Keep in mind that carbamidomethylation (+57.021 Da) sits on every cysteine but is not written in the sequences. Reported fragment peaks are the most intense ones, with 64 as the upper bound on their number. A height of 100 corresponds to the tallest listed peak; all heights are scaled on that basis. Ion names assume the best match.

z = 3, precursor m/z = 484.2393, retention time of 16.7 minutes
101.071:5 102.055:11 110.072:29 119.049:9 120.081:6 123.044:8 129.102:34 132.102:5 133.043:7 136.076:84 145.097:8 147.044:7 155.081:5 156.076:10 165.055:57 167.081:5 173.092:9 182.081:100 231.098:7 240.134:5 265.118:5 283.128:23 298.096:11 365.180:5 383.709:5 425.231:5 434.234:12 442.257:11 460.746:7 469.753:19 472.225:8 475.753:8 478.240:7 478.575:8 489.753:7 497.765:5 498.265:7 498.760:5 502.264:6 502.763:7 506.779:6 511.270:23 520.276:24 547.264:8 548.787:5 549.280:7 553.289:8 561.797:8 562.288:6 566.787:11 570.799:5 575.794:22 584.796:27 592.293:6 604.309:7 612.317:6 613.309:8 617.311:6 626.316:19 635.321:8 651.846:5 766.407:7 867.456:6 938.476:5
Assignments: 182.081: y1 +Y, 283.128: y2 +T, 298.096: b2 +CH, 766.407: b6, 383.709: b6^2+, 867.456: b7 +T, 434.234: b7^2+, 469.753: b8^2+ +A, 520.276: b9^2+ +T, 584.796: b10^2+ +E, 635.321: b11^2+ +T, 265.118: y2-H2O, 425.231: b7-H2O^2+, 460.746: b8-H2O^2+, 511.270: b9-H2O^2+, 575.794: b10-H2O^2+, 626.316: b11-H2O^2+, 133.043: a1, 478.240: prec-H2O^3+, 145.097: internal AT-CO, 155.081: internal AT-H2O, 173.092: internal AT, 231.098: internal TE, 102.055: immonium E, 110.072: immonium H, 136.076: immonium Y, 478.575: prec-H2O^3+ isotope
Hits:
1. CHRKLATATETY, 99%
Modifications: only the fixed ones | Intensity explained: 61%

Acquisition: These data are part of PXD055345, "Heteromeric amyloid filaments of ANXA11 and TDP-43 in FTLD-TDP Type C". Sample: Homo sapiens. Sample conditions: material: prefrontal cortex, sarkosyl-insoluble filament extract; clinical group: FTLD-TDP type C; extract: sarkosyl-insoluble, chymotrypsin digest; fraction: 2. The protease here was chymotrypsin. Instrument used: Q Exactive Plus. Fragmentation used: HCD.